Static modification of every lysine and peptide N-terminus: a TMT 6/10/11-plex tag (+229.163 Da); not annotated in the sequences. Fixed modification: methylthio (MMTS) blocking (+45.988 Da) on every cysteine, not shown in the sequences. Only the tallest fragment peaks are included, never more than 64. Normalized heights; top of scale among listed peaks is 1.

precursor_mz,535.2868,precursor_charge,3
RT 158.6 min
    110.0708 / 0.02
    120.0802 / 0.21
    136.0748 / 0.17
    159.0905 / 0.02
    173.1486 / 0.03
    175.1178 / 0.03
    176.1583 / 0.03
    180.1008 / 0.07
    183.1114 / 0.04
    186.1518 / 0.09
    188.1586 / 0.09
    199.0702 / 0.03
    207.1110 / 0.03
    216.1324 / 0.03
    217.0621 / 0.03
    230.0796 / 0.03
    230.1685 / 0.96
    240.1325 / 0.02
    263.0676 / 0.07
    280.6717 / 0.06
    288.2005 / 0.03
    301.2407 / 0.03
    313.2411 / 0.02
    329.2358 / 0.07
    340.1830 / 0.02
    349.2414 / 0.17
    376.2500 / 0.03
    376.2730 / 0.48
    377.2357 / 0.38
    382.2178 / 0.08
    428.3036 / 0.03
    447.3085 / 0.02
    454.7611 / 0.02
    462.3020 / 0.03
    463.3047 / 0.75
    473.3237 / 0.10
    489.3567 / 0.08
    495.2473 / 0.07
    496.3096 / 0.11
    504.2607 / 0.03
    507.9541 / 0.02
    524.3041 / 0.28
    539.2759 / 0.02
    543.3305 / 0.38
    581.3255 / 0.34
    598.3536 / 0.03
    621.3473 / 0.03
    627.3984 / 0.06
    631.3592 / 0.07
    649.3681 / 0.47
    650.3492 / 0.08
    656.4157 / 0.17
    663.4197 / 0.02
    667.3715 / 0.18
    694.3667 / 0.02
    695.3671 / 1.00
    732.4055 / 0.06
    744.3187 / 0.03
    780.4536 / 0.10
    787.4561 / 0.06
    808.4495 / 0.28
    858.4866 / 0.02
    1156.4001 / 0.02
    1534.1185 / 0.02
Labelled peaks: 376.2730 = y1 +K | 463.3047 = y2 +S | 649.3681 = y4 +DA | 377.2357 = b1 +F | 524.3041 = b2 +F | 581.3255 = b3 +G | 695.3671 = b4 +N | 808.4495 = b5 +L | 631.3592 = y4-H2O | 732.4055 = y5-CH4SO | 349.2414 = a1 | 496.3096 = a2 | 667.3715 = a4 | 780.4536 = a5 | 263.0676 = internal M[Oxidation]D | 120.0802 = F immonium | 230.1685 = cleaved tag
Likeliest peptide: FFGNLM[Oxidation]DASK 0.99
Mods: oxidation on M6 | Theoretical neutral mass: 1602.8482 Da | Backbone bonds with an ion: 8 of 9 | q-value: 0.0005 | Precursor neutral mass: 1602.839 Da | Order taken from the database: D7-A8

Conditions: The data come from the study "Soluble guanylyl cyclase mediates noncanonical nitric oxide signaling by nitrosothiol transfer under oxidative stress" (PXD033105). The study's record names Mus musculus and Rattus norvegicus. The digesting enzyme was trypsin. MS used: Q Exactive HF.